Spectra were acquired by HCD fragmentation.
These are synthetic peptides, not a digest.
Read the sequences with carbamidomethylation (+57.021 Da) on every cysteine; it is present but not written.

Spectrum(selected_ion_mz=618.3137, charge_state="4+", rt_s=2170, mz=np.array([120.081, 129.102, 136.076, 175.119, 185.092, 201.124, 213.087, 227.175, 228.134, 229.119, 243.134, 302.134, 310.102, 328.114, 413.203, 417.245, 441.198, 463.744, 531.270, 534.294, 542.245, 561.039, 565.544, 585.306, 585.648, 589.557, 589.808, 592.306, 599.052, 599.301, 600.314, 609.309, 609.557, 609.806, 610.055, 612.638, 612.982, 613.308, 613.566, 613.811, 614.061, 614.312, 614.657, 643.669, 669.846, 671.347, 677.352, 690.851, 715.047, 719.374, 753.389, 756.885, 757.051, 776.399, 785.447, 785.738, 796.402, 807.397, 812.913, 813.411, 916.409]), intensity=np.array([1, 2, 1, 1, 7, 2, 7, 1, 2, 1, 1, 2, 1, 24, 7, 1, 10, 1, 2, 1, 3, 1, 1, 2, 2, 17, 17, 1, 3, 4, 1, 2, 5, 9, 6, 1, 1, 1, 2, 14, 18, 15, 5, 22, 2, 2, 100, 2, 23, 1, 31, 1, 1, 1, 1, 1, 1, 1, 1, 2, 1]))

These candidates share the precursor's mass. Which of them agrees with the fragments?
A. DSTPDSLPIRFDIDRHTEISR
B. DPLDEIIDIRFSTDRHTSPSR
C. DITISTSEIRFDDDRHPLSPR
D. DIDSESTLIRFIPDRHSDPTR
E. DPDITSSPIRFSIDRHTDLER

E.

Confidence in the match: very strong, 99%
Assignments: 175.119 (y(1)) | 417.245 (y(3)) | 463.744 (y(7)++) | 585.648 (y(14)+++) | 614.657 (y(15)+++) | 643.669 (y(16)+++) | 677.352 (y(17)+++) | 715.047 (y(18)+++) | 753.389 (y(19)+++) | 785.738 (y(20)+++) | 589.557 (y(20)++++) | 213.087 (b(2)) | 328.114 (b(3)) | 441.198 (b(4)) | 542.245 (b(5)) | 613.308 (b(16)+++) | 310.102 (b(3)-H2O) | 185.092 (a(2)) | 413.203 (a(4)) | 613.811 (prec-H2O++++) | 614.061 (prec-NH3++++) | 201.124 (int. SI) | 229.119 (int. DI) | 243.134 (int. LE) | 120.081 (imm. F) | 589.808 (y(20)++++ 13C) | 614.312 (prec-NH3++++ 13C)